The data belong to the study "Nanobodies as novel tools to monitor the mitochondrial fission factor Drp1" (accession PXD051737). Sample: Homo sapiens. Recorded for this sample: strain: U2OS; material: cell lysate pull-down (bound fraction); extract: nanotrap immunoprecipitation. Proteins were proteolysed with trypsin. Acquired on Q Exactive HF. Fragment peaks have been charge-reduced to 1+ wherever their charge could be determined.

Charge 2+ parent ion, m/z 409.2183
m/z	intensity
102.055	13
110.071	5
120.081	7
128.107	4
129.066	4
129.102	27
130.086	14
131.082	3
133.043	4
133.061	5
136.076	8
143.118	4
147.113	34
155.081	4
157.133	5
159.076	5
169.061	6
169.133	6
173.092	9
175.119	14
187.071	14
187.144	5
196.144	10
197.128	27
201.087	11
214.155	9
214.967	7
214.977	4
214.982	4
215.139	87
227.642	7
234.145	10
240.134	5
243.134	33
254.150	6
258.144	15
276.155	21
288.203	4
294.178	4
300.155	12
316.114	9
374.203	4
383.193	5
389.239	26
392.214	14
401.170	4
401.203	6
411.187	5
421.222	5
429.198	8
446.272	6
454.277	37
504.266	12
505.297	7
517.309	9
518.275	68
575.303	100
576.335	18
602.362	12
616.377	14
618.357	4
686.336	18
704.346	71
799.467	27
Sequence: LEADLEK
Probability correct: 0.90
Modified residues: none | Molecular formula: C35H60N8O14 | Calculated monoisotopic mass: 816.4229 Da | Intensity explained: 57% | Cleavages seen: 6 of 6 | Residues the ladder does not order: none
Peak identities: 102.055 E immonium, 129.102 y1-H2O, 130.086 y1-NH3, 147.113 y1, 159.076 int. AD-CO, 173.092 int. EA-CO, 187.071 int. AD, 201.087 int. EA, 215.139 a2, 243.134 b2, 258.144 y2-H2O, 276.155 y2, 300.155 int. ADL, 316.114 int. EAD, 389.239 y3, 401.203 a4, 411.187 b4-H2O, 429.198 b4, 504.266 y4, 575.303 y5, 686.336 y6-H2O, 704.346 y6